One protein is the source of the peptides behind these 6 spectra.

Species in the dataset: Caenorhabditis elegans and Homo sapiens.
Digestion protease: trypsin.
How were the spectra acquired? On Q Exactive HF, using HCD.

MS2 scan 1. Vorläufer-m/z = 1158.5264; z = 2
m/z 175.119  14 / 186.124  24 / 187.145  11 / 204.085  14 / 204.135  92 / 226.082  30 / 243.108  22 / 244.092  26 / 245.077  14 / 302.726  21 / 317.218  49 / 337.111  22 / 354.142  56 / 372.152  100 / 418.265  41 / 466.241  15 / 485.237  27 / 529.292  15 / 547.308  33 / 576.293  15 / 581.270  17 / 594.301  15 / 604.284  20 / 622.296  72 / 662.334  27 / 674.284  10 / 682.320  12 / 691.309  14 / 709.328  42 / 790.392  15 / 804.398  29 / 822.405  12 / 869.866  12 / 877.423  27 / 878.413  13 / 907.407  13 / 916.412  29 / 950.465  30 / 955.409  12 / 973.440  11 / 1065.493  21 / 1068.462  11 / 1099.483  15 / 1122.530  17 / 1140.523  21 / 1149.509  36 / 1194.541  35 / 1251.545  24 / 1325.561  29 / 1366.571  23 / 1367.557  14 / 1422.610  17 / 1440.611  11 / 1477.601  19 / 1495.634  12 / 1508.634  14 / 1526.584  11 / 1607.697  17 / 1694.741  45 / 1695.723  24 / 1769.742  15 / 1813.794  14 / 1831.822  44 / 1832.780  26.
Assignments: 186.12 [y2-H2O], 204.14 [y2], 226.08 [b2-H2O], 243.11 [int. NQ], 244.09 [b2], 245.08 [int. DE], 317.22 [y3], 354.14 [b3-H2O], 372.15 [b3], 418.27 [y4], 466.24 [int. QIHS], 485.24 [b4], 529.29 [y5-H2O], 547.31 [y5], 594.30 [a5], 604.28 [b5-H2O], 622.30 [b5], 662.33 [y6], 691.31 [b6-H2O], 709.33 [b6], 790.39 [y7], 804.40 [b7-H2O], 822.41 [b7], 877.42 [y8], 907.41 [y16-H2O 2+], 916.41 [y16 2+], 950.47 [b8], 973.44 [y9-H2O], 1065.49 [b9], 1122.53 [y10], 1149.51 [precursor-H2O 2+], 1194.54 [b10], 1251.55 [y11], 1325.56 [b11], 1366.57 [y12], 1422.61 [b12-NH3], 1477.60 [y13-NH3], 1508.63 [b13-H2O], 1607.70 [y14], 1694.74 [y15], 1769.74 [b15], 1813.79 [y16-H2O], 1831.82 [y16]
Likeliest peptide: ENQIHSLQDEMNSQDETIGK
Confidence: near certain, 99%

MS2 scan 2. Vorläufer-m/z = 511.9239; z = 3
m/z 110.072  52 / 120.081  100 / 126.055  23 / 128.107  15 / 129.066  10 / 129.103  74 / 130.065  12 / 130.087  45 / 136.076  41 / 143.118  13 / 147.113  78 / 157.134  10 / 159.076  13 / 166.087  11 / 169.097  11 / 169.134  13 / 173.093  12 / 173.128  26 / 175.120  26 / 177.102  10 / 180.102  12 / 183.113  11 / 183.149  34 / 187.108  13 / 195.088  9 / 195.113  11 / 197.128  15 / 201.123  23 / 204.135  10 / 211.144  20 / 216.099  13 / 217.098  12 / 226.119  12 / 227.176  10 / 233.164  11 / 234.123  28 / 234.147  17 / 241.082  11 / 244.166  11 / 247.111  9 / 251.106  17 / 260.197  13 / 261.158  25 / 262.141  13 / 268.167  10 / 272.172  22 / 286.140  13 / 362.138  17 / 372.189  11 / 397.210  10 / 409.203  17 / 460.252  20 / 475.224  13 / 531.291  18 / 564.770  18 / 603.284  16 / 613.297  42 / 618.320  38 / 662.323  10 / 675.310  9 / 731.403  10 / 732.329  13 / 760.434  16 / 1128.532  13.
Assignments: 129.10 [y1-H2O], 130.09 [y1-NH3], 147.11 [y1], 183.11 [b2-CH4SO], 195.11 [y3 2+], 247.11 [b2], 261.16 [y2], 362.14 [b3], 372.19 [y3-NH3], 460.25 [y4], 475.22 [b4], 531.29 [y5], 603.28 [b5], 618.32 [y6], 731.40 [y7], 732.33 [b6], 1128.53 [b11-NH3]
Likeliest peptide: VM(ox)DLQEALSAAQNK
Confidence: near certain, 99%

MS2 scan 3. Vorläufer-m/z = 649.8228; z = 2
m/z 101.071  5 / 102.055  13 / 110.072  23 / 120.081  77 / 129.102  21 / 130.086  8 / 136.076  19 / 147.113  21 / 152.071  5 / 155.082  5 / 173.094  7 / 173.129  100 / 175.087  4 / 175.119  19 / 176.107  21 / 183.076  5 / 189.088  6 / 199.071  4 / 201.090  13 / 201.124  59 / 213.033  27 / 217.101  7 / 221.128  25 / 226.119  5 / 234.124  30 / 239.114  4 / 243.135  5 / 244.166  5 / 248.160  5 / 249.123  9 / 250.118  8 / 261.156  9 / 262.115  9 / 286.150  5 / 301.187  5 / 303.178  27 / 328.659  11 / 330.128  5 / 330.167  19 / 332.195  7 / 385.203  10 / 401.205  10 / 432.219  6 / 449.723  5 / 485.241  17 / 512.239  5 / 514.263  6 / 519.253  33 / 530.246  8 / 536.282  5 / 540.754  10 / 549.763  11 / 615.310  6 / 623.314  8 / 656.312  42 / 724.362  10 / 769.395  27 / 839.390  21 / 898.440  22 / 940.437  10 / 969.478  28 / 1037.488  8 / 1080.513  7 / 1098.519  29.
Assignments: 101.07 [imm(Q)], 102.06 [imm(E)], 110.07 [imm(H)], 173.13 [a2], 175.12 [y1], 201.12 [b2], 243.14 [int. LE], 286.15 [y2-NH3], 303.18 [y2], 328.66 [y5 2+], 330.13 [int. EAE], 330.17 [b3], 385.20 [y6 2+], 401.21 [b4], 432.22 [y3], 449.72 [y7 2+], 485.24 [y8 2+], 512.24 [b5-H2O], 519.25 [y4], 530.25 [b5], 540.75 [y9-H2O 2+], 549.76 [y9 2+], 656.31 [y5], 769.40 [y6], 898.44 [y7], 969.48 [y8], 1080.51 [y9-H2O], 1098.52 [y9]
Likeliest peptide: SLEAELHSEQR
Confidence: near certain, 99%

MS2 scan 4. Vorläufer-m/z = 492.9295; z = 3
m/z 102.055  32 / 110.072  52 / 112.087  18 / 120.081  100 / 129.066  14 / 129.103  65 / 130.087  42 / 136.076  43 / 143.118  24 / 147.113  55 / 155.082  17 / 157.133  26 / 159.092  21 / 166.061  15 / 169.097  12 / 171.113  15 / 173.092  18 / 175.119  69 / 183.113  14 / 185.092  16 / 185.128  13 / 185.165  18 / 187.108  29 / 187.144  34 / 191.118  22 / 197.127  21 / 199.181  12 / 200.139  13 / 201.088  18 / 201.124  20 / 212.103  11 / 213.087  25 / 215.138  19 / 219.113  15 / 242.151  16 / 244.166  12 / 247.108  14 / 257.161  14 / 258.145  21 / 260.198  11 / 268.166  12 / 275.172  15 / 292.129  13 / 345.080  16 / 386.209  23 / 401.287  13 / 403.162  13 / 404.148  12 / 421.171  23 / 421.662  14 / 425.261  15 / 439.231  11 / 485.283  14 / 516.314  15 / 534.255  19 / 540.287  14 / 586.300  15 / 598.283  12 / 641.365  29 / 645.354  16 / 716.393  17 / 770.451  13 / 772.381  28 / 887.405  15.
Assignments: 102.06 [imm(E)], 129.10 [y1-H2O], 130.09 [y1-NH3], 136.08 [imm(Y)], 147.11 [y1], 257.16 [y2-H2O], 258.15 [y2-NH3], 275.17 [y2], 292.13 [b2], 403.16 [b3-H2O], 404.15 [b3-NH3], 421.17 [b3], 516.31 [y4], 534.26 [b4], 645.35 [y5], 716.39 [y6]
Likeliest peptide: QYEIQVAELQQK
Confidence: near certain, 99%

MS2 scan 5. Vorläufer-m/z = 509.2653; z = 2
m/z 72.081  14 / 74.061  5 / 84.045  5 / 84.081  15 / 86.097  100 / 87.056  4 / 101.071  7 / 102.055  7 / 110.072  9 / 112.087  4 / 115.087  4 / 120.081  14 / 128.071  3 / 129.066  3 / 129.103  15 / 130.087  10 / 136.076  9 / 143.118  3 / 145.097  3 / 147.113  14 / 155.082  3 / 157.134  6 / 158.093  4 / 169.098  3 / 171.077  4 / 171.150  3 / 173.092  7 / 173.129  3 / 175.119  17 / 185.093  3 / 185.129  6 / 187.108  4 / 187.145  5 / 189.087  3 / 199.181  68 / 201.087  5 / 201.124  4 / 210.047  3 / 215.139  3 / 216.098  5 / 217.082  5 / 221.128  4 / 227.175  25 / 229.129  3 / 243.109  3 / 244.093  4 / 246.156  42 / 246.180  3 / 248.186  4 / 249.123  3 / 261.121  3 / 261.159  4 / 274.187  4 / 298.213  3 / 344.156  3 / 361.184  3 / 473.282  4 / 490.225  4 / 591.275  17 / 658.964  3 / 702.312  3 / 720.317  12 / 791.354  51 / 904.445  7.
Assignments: 74.06 [imm(T)], 84.05 [imm(E-H2O)], 86.10 [imm(L/I)], 102.06 [imm(E)], 112.09 [imm(R-NH3)], 157.13 [int. LA-CO], 158.09 [y1-NH3], 173.09 [int. AE-CO], 175.12 [y1], 185.13 [int. LA], 199.18 [a2], 201.09 [int. AE], 227.18 [b2], 229.13 [y2-NH3], 246.16 [y2], 298.21 [b3], 344.16 [y3-NH3], 361.18 [y3], 490.23 [y4], 591.28 [y5], 702.31 [y6-H2O], 720.32 [y6], 791.35 [y7], 904.45 [y8]
Likeliest peptide: LLAETEDAR
Confidence: near certain, 99%

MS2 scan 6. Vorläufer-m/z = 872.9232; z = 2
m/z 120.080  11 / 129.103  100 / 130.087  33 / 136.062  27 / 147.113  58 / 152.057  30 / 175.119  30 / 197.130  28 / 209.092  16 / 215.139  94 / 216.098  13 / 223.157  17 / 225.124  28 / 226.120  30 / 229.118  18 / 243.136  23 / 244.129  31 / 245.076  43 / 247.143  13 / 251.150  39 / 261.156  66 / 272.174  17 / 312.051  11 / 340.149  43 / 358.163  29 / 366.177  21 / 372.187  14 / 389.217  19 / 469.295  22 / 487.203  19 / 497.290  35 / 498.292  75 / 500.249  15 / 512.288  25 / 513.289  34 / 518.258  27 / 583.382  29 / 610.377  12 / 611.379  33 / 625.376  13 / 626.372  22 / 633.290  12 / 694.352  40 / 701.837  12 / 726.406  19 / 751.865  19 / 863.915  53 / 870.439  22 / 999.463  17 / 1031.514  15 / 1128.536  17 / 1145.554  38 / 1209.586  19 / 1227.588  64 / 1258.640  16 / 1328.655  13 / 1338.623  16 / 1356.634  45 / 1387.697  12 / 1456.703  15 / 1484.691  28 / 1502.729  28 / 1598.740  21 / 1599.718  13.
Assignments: 129.10 [y1-H2O], 130.09 [y1-NH3], 147.11 [y1], 215.14 [a2], 225.12 [b2-H2O], 229.12 [int. LD], 243.14 [b2], 244.13 [y2-NH3], 245.08 [int. DE], 261.16 [y2], 340.15 [b3-H2O], 358.16 [b3], 372.19 [y3-NH3], 389.22 [y3], 487.20 [b4], 500.25 [b8 2+], 518.26 [y4], 633.29 [y5], 694.35 [y11 2+], 751.87 [y12 2+], 863.92 [precursor-H2O 2+], 999.46 [b8], 1031.51 [y8], 1128.54 [y9-NH3], 1145.55 [y9], 1209.59 [b10-H2O], 1227.59 [b10], 1258.64 [y10], 1338.62 [b11-H2O], 1356.63 [b11], 1387.70 [y11], 1456.70 [a12], 1484.69 [b12], 1502.73 [y12], 1598.74 [b13]
Likeliest peptide: ELDELNERLDEQNK
Confidence: near certain, 99%

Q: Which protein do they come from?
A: Myosin-1 (myo-1, P02567, Caenorhabditis elegans).